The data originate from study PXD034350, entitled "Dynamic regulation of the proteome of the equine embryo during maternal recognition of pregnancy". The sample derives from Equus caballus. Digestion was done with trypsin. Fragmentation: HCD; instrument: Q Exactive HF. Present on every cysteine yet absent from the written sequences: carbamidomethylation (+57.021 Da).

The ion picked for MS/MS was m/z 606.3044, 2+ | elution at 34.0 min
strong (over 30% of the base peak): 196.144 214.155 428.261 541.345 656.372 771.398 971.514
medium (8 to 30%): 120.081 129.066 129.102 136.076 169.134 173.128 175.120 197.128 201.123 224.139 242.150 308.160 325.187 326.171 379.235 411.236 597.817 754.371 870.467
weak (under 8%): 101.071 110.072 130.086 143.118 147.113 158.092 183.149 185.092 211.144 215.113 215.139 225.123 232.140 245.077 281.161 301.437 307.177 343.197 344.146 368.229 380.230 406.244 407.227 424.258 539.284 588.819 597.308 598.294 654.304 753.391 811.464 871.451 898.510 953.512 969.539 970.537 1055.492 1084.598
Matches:
- RGGAWFASFGR (0.90)
Mods: none | Theoretical neutral mass: 1210.5996 Da | Share of listed intensity explained: 6% | Backbone bonds with an ion: 3 of 10 | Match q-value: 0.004 | Taxon: Equus caballus
Peak labels: 175.120 -> y1, 232.140 -> y2, 1055.492 -> y10, 158.092 -> y1-NH3, 215.113 -> y2-NH3, 597.308 -> precursor-H2O^2, 120.081 -> imm(F)